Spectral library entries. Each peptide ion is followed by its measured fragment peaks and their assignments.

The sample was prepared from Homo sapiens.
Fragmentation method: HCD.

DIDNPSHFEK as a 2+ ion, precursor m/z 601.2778
```
m/z:110.072, ab:2.4, annotation:imm(H)
m/z:124.356, ab:1.8
m/z:129.102, ab:20.0, annotation:y1-H2O
m/z:130.086, ab:3.6, annotation:y1-NH3
m/z:139.085, ab:2.1
m/z:141.102, ab:4.5
m/z:145.061, ab:2.0
m/z:147.113, ab:8.1, annotation:y1
m/z:173.129, ab:3.5
m/z:175.119, ab:5.4
m/z:182.458, ab:2.3
m/z:183.113, ab:5.8
m/z:190.917, ab:3.2
m/z:200.102, ab:3.2
m/z:201.104, ab:3.9
m/z:201.123, ab:100.0, annotation:a2
m/z:202.080, ab:2.5, annotation:int. DN-CO
m/z:213.992, ab:6.3
m/z:228.098, ab:13.0
m/z:229.118, ab:20.6, annotation:b2
m/z:230.076, ab:5.1, annotation:int. DN
m/z:240.134, ab:4.0
m/z:243.694, ab:3.3
m/z:246.108, ab:11.8
m/z:255.018, ab:7.4
m/z:258.144, ab:4.9, annotation:y2-H2O
m/z:273.029, ab:3.8
m/z:284.008, ab:16.8
m/z:298.138, ab:4.6
m/z:299.168, ab:7.0
m/z:308.880, ab:3.1
m/z:316.149, ab:3.3, annotation:a3
m/z:327.165, ab:3.8
m/z:332.784, ab:3.3
m/z:344.144, ab:13.8, annotation:b3
m/z:371.046, ab:3.6
m/z:371.708, ab:3.8
m/z:372.681, ab:3.9
m/z:423.223, ab:6.1, annotation:y3
m/z:429.712, ab:3.3, annotation:y7 2+
m/z:460.200, ab:3.8
m/z:465.968, ab:4.3
m/z:478.711, ab:4.5, annotation:y8-NH3 2+
m/z:487.223, ab:5.8, annotation:y8 2+
m/z:496.995, ab:14.5
m/z:507.964, ab:7.8
m/z:560.292, ab:4.7
m/z:592.762, ab:4.5, annotation:precursor-NH3 2+
m/z:647.315, ab:4.4, annotation:y5
m/z:707.681, ab:5.6
m/z:742.408, ab:55.3
m/z:744.367, ab:51.3, annotation:y6
m/z:857.435, ab:20.1
m/z:858.414, ab:22.5, annotation:y7
m/z:947.461, ab:8.1
m/z:956.412, ab:6.0, annotation:y8-NH3
m/z:973.438, ab:41.4, annotation:y8
```
Probability: 99%

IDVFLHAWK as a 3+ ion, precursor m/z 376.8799
```
m/z:110.072, ab:10.9, annotation:imm(H)
m/z:120.081, ab:35.9, annotation:imm(F)
m/z:127.087, ab:5.6
m/z:129.103, ab:7.2, annotation:y1-H2O
m/z:130.087, ab:8.8, annotation:y1-NH3
m/z:133.086, ab:4.0
m/z:138.128, ab:6.7
m/z:142.087, ab:4.9
m/z:147.114, ab:12.0, annotation:y1
m/z:159.092, ab:1.6, annotation:imm(W)
m/z:169.098, ab:4.8
m/z:180.103, ab:4.2
m/z:181.108, ab:3.1, annotation:int. HA-CO
m/z:183.114, ab:7.1
m/z:187.109, ab:100.0, annotation:int. DV-CO
m/z:201.124, ab:10.0, annotation:a2
m/z:209.104, ab:11.1, annotation:int. HA
m/z:215.104, ab:23.2, annotation:int. DV
m/z:219.150, ab:13.8, annotation:int. VF-CO
m/z:229.120, ab:7.3, annotation:b2
m/z:233.165, ab:11.1, annotation:int. FL-CO
m/z:247.145, ab:5.5, annotation:int. VF
m/z:248.115, ab:1.5
m/z:251.152, ab:5.5, annotation:int. LH
m/z:258.123, ab:1.9, annotation:int. AW
m/z:261.162, ab:1.4, annotation:int. FL
m/z:271.148, ab:9.2, annotation:y4 2+
m/z:280.911, ab:1.7
m/z:284.011, ab:5.1
m/z:298.924, ab:4.1
m/z:313.026, ab:1.8
m/z:317.151, ab:4.1
m/z:322.188, ab:12.4, annotation:int. LHA
m/z:327.691, ab:5.4, annotation:y5 2+
m/z:333.193, ab:18.0, annotation:y2
m/z:350.184, ab:4.6
m/z:358.070, ab:4.9
m/z:359.068, ab:1.8
m/z:360.069, ab:3.7
m/z:362.172, ab:8.4, annotation:int. DVF
m/z:395.184, ab:5.2, annotation:int. HAW
m/z:398.220, ab:18.7, annotation:int. FLH
m/z:401.225, ab:24.0, annotation:y6 2+
m/z:404.231, ab:24.2, annotation:y3
m/z:413.197, ab:1.6
m/z:441.262, ab:1.7
m/z:450.760, ab:10.4, annotation:y7 2+
m/z:469.258, ab:17.2, annotation:int. FLHA
m/z:490.280, ab:3.7
m/z:491.283, ab:4.2
m/z:508.272, ab:15.9, annotation:y8 2+
m/z:523.280, ab:5.4, annotation:y4-H2O
m/z:541.290, ab:33.5, annotation:y4
m/z:568.329, ab:1.4
m/z:584.313, ab:1.3
m/z:612.315, ab:1.7
m/z:627.342, ab:3.6
m/z:654.265, ab:1.6
m/z:654.374, ab:36.1, annotation:y5
m/z:656.359, ab:4.8
m/z:683.352, ab:7.0
m/z:684.347, ab:1.5
m/z:801.444, ab:57.5, annotation:y6
m/z:869.428, ab:1.5
```
Probability: 99%

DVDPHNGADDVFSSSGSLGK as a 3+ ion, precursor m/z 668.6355
```
m/z:120.081, ab:65.2, annotation:imm(F)
m/z:129.102, ab:7.5, annotation:y1-H2O
m/z:147.113, ab:6.0, annotation:y1
m/z:186.124, ab:3.3, annotation:y2-H2O
m/z:187.108, ab:48.5, annotation:a2
m/z:203.121, ab:3.6
m/z:204.134, ab:13.1, annotation:y2
m/z:207.111, ab:7.1, annotation:int. FS-CO
m/z:215.102, ab:21.2, annotation:b2
m/z:219.149, ab:4.4, annotation:int. VF-CO
m/z:235.108, ab:5.4, annotation:int. FS
m/z:235.118, ab:4.6, annotation:int. PH
m/z:241.155, ab:3.7
m/z:247.144, ab:6.5, annotation:int. VF
m/z:260.197, ab:6.6
m/z:309.166, ab:3.8, annotation:y7-H2O 2+
m/z:317.217, ab:10.3, annotation:y3
m/z:330.130, ab:8.7, annotation:b3
m/z:356.071, ab:3.5
m/z:359.028, ab:14.2
m/z:361.026, ab:4.4
m/z:404.253, ab:5.6, annotation:y4
m/z:410.207, ab:17.9
m/z:423.260, ab:10.1
m/z:429.089, ab:3.5
m/z:430.087, ab:5.2
m/z:435.222, ab:4.7, annotation:y9 2+
m/z:461.271, ab:17.3, annotation:y5
m/z:461.689, ab:3.6
m/z:477.215, ab:3.5
m/z:483.221, ab:4.0
m/z:507.974, ab:3.4
m/z:518.701, ab:9.9, annotation:b10 2+
m/z:548.303, ab:27.2, annotation:y6
m/z:554.238, ab:6.8
m/z:564.242, ab:3.5, annotation:b5
m/z:568.234, ab:6.1, annotation:b11 2+
m/z:592.243, ab:8.2, annotation:int. PHNGAD
m/z:610.220, ab:8.5
m/z:617.328, ab:5.1, annotation:y7-H2O
m/z:635.336, ab:50.3, annotation:y7
m/z:686.345, ab:4.3
m/z:690.254, ab:3.2
m/z:704.357, ab:7.4, annotation:y8-H2O
m/z:707.273, ab:44.5
m/z:722.367, ab:100.0, annotation:y8
m/z:724.393, ab:4.8
m/z:778.345, ab:5.9, annotation:a8
m/z:789.351, ab:5.9
m/z:806.340, ab:19.5, annotation:b8
m/z:822.299, ab:14.7
m/z:824.323, ab:3.3
m/z:837.892, ab:8.7, annotation:y17 2+
m/z:851.425, ab:9.1, annotation:y9-H2O
m/z:869.435, ab:82.5, annotation:y9
m/z:886.384, ab:3.5
m/z:921.368, ab:14.9, annotation:b9
m/z:968.501, ab:4.1, annotation:y10
m/z:1018.397, ab:3.5
m/z:1019.378, ab:5.4, annotation:b10-NH3
m/z:1036.397, ab:65.7, annotation:b10
m/z:1107.472, ab:4.9, annotation:a11
m/z:1135.466, ab:36.0, annotation:b11
m/z:1282.529, ab:4.1, annotation:b12
```
Probability: 99%

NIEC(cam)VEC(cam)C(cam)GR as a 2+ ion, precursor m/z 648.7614
```
m/z:101.072, ab:3.8
m/z:102.056, ab:4.3, annotation:imm(E)
m/z:112.087, ab:3.4, annotation:imm(R-NH3)
m/z:115.087, ab:2.9
m/z:120.081, ab:9.9
m/z:129.103, ab:9.7
m/z:130.087, ab:3.8
m/z:133.043, ab:3.6, annotation:imm(C(cam))
m/z:136.076, ab:18.3
m/z:141.103, ab:8.1
m/z:147.114, ab:3.1
m/z:155.118, ab:6.7
m/z:169.096, ab:2.8
m/z:175.119, ab:25.8, annotation:y1
m/z:183.113, ab:10.3
m/z:187.108, ab:7.4
m/z:195.076, ab:16.1
m/z:200.139, ab:100.0, annotation:a2
m/z:201.124, ab:3.5
m/z:212.104, ab:3.1
m/z:215.103, ab:3.2
m/z:215.138, ab:2.9
m/z:216.098, ab:3.7
m/z:228.134, ab:27.3, annotation:b2
m/z:232.141, ab:3.9, annotation:y2
m/z:244.167, ab:3.7
m/z:260.195, ab:3.5
m/z:265.117, ab:3.6
m/z:272.071, ab:7.0
m/z:357.177, ab:12.3, annotation:b3
m/z:392.171, ab:6.6, annotation:y3
m/z:417.224, ab:3.0
m/z:423.236, ab:3.3
m/z:456.739, ab:3.3
m/z:532.249, ab:3.6
m/z:552.201, ab:16.9, annotation:y4
m/z:586.321, ab:9.6
m/z:586.776, ab:4.1
m/z:587.260, ab:2.7
m/z:594.644, ab:9.2
m/z:594.981, ab:8.1
m/z:595.778, ab:8.8
m/z:596.278, ab:10.2
m/z:633.981, ab:3.4
m/z:634.316, ab:4.1
m/z:639.799, ab:2.7
m/z:643.657, ab:3.0
m/z:644.353, ab:2.8
m/z:681.243, ab:32.0, annotation:y5
m/z:718.396, ab:12.5
m/z:758.395, ab:3.5
m/z:780.308, ab:22.7, annotation:y6
m/z:843.389, ab:6.5
m/z:869.429, ab:9.7
m/z:870.410, ab:3.0
m/z:927.921, ab:3.5
m/z:928.457, ab:2.7
m/z:940.342, ab:36.5, annotation:y7
m/z:950.470, ab:26.7
m/z:1051.379, ab:7.8, annotation:y8-H2O
m/z:1067.499, ab:2.7
m/z:1069.385, ab:65.2, annotation:y8
m/z:1083.523, ab:4.1
m/z:1192.450, ab:3.1
```
Probability: 99%